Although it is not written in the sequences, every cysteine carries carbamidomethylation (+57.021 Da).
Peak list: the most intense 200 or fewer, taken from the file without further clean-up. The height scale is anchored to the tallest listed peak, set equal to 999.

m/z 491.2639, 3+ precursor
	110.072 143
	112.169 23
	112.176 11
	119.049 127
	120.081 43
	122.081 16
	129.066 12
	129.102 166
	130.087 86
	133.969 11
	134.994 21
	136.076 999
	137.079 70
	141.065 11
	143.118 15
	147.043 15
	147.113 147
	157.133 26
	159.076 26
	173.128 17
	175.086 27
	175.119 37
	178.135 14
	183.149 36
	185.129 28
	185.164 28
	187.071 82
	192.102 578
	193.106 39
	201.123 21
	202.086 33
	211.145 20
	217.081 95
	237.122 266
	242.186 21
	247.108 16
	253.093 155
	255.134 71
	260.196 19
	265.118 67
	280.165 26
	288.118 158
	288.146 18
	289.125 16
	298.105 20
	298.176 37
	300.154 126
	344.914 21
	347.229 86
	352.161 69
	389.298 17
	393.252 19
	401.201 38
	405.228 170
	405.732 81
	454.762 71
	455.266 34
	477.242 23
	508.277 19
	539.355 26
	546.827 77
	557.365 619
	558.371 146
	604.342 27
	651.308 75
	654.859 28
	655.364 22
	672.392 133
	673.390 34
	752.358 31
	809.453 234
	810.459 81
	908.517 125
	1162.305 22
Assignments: 147.11 y1 +K | 260.20 y2 +L | 347.23 y3 +S | 557.37 y5 +PL | 672.39 y6 +D | 809.45 y7 +H | 405.23 y7 2+ | 908.52 y8 +V | 454.76 y8 2+ | 546.83 y10 2+ +AL | 604.34 y11 2+ +D | 654.86 y12 2+ +T | 265.12 b2 +YT | 129.10 y1-H2O | 130.09 y1-NH3 | 242.19 y2-H2O | 539.36 y5-H2O | 247.11 b2-H2O | 237.12 a2 | 157.13 internal AL-CO | 159.08 internal DA-CO | 173.13 internal LS-CO | 183.15 internal PL-CO | 185.13 internal AL | 187.07 internal DA | 201.12 internal LS | 211.15 internal PL | 217.08 internal TD | 253.09 internal HD | 280.17 internal PLS-H2O | 288.12 internal TDA | 298.18 internal PLS | 300.15 internal DAL | 352.16 internal VHD | 401.20 internal TDAL | 110.07 imm H | 136.08 imm Y | 137.08 imm Y 13C | 289.13 internal TDA 13C | 405.73 y7 2+ 13C | 455.27 y8 2+ 13C | 558.37 y5 13C | 655.36 y12 2+ 13C | 673.39 y6 13C | 810.46 y7 13C
Proposed peptide: YTDALVHDPLSLK
P(correct): 99%
Elemental formula: C67H106N16O21 | Precursor error: -1.3 ppm | Matched intensity: 78% | Cleavages seen: 10 of 12 | Source protein: 2-amino-3-carboxymuconate-6-semialdehyde decarboxylase (ACMSD, Q8TDX5) | Location: 263-275

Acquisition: The sample material stems from Homo sapiens. Frag. method: HCD.